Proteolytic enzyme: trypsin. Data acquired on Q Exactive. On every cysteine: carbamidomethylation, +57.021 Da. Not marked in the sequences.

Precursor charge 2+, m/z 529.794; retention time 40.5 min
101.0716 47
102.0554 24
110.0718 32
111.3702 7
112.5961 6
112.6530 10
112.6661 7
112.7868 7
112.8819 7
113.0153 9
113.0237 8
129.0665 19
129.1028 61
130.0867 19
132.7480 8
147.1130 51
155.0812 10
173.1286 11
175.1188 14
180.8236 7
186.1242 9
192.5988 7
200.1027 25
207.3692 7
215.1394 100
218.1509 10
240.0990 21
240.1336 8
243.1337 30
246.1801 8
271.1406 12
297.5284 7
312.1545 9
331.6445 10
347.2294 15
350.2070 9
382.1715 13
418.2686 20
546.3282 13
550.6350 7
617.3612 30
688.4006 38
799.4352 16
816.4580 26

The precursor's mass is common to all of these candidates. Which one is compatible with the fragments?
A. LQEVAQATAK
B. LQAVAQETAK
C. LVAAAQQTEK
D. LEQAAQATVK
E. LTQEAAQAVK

Option D. Matches among the b and y ions: 3 for A, 2 for B, 1 for C, 9 for D and 3 for E.

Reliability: almost certain, 99%
Explained peaks: {"101.0716": "imm Q", "102.0554": "imm E", "129.1028": "y1-H2O", "130.0867": "y1-NH3", "147.1130": "y1", "200.1027": "int. QA", "215.1394": "a2", "243.1337": "b2", "246.1801": "y2", "271.1406": "int. QAA", "347.2294": "y3", "418.2686": "y4", "546.3282": "y5", "617.3612": "y6", "688.4006": "y7", "799.4352": "y8-NH3", "816.4580": "y8"}